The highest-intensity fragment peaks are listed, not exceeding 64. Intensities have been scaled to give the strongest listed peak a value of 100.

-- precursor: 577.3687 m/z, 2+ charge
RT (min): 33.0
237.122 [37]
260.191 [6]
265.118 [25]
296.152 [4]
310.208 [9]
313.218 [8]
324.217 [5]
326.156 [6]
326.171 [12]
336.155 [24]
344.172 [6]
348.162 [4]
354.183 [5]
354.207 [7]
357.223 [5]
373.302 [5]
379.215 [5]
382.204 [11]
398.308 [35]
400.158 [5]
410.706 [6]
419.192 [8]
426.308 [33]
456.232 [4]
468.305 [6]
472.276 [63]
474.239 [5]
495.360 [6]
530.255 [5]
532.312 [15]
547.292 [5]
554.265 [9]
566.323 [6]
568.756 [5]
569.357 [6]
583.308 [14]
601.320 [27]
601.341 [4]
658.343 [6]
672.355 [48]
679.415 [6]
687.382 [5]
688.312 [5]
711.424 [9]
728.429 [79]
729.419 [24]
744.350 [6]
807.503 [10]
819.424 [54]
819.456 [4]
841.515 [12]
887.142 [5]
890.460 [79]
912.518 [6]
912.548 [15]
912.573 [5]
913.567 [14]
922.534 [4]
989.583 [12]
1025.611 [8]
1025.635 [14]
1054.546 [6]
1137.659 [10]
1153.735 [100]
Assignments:
* 313.218 = b3
* 426.308 = b4
* 532.312 = y5
* 728.429 = y7
* 807.503 = b8
* 841.515 = y8
* 912.548 = y9
* 1025.635 = y10
* 1153.735 = p
Best hit: KLAIPVNALSK (prob. 99%)
PTMs: none | Protein match: Uncharacterized protein (CCNA_00318, A0A0H3C499) | Location: 150-160 | Measured neutral mass: 1152.723 Da | Order taken from the database: P5-V6, N7-A8, L9-K11
Likely also present: TYAFAEPDIK (2+), giving b2 265.118, b3 336.155, y4 472.276, y5 601.320, y6 672.355, y7 819.424, y8 890.460

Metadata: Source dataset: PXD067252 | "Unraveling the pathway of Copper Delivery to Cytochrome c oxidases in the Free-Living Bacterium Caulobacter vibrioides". Sample: Caulobacter vibrioides NA1000. enzyme=trypsin. These spectra were measured on timsTOF Pro.